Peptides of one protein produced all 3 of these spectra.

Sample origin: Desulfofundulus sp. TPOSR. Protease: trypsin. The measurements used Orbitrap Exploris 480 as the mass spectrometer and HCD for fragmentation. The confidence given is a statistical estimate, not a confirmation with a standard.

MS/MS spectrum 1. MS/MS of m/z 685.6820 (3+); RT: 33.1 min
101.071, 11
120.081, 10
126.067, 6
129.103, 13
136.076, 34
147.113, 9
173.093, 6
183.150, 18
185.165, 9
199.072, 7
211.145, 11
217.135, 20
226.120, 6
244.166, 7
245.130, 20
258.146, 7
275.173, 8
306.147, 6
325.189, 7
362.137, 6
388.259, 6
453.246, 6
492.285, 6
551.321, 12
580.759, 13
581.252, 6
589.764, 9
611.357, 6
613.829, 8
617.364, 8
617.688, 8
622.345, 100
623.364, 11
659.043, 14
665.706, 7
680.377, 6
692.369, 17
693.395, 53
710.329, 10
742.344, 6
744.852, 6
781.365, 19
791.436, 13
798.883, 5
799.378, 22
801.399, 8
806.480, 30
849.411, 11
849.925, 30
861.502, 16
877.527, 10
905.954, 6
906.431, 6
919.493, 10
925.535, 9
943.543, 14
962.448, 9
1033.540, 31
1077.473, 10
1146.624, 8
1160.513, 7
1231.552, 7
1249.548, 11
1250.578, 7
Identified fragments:
147.113	y1 +K
275.173	y2 +Q
388.259	y3 +L
551.321	y4 +Y
693.395	y6 +AA
806.480	y7 +I
877.527	y8 +A
799.378	b8
962.448	b9 +Y
1077.473	b10 +D
589.764	b11^2 +T
1249.548	b12 +A
129.103	y1-H2O
258.146	y2-NH3
710.329	b7-H2O
781.365	b8-H2O
1160.513	b11-H2O
580.759	b11-H2O^2
1231.552	b12-H2O
173.093	a2
306.147	int. AAY
101.071	Q immonium
120.081	F immonium
136.076	Y immonium
Rank 1: EAFAHTAAYDTAIAAYLQK
Probability: 0.99
Next best: nothing close

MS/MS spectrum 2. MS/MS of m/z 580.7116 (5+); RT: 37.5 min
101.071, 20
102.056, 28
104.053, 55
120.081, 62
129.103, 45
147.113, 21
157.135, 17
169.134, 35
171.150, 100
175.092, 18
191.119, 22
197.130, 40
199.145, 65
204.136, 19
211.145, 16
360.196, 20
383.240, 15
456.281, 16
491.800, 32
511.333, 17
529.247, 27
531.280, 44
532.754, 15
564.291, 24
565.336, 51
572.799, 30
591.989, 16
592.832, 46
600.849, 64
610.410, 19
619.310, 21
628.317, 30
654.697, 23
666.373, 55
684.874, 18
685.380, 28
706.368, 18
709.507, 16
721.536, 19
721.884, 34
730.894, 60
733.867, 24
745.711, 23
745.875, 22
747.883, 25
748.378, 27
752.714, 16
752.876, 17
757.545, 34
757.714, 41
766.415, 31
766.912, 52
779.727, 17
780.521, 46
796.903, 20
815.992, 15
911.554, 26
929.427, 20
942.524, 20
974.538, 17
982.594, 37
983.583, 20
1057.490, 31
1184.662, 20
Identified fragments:
147.113	y1 +K
383.240	y3 +HV
511.333	y4 +K
610.410	y5 +V
204.136	y5^3
780.521	y7 +AV
911.554	y8 +M
456.281	y8^2
982.594	y9 +A
491.800	y9^2
565.336	y10^2 +F
600.849	y11^2 +A
666.373	y12^2 +M
730.894	y13^2 +E
766.415	y14^2 +A
199.145	b2 +VV
685.380	b6
564.291	b10^2
628.317	b11^2 +Q
129.103	y1-H2O
721.884	y13-H2O^2
619.310	b11-H2O^2
171.150	a2
101.071	Q immonium
102.056	E immonium
104.053	M immonium
120.081	F immonium
766.912	y14^2 isotope
Rank 1: VVTEKQPSEEQLAEMAFAMAVVKHVK
Probability: 0.99
Next best: nothing close

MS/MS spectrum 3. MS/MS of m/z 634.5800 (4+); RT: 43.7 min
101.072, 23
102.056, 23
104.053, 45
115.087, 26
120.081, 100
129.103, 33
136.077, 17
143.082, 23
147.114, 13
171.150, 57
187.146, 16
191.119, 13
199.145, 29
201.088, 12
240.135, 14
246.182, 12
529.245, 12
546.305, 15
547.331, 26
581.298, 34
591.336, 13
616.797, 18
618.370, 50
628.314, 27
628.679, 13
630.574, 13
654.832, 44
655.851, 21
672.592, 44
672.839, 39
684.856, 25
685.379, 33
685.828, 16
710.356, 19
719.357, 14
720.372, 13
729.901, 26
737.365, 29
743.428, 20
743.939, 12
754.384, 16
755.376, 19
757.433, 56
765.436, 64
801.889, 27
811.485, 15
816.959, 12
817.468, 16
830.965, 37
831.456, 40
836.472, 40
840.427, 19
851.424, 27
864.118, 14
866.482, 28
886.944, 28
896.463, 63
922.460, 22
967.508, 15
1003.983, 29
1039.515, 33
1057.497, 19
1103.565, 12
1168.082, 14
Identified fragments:
147.114	y1 +K
246.182	y2 +V
547.331	y5 +MAV
618.370	y6 +A
765.436	y7 +F
836.472	y8 +A
967.508	y9 +M
199.145	b2 +VV
685.379	b6
628.314	b11^2
684.856	b12^2 +L
720.372	b13^2 +A
129.103	y1-H2O
171.150	a2
101.072	Q immonium
102.056	E immonium
104.053	M immonium
120.081	F immonium
Rank 1: VVTEKQPSEEQLAEMAFAMAVVK
Probability: 0.99
Next best: nothing close

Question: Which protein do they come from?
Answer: Bifunctional purine biosynthesis protein PurH (purH, A0A1M6IV41, Desulfofundulus thermosubterraneus).

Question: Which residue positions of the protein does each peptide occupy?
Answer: EAFAHTAAYDTAIAAYLQK (170-188), VVTEKQPSEEQLAEMAFAMAVVK (387-409), VVTEKQPSEEQLAEMAFAMAVVKHVK (387-412).

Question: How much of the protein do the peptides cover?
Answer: Residue count: 45 covered of 510 total (9%).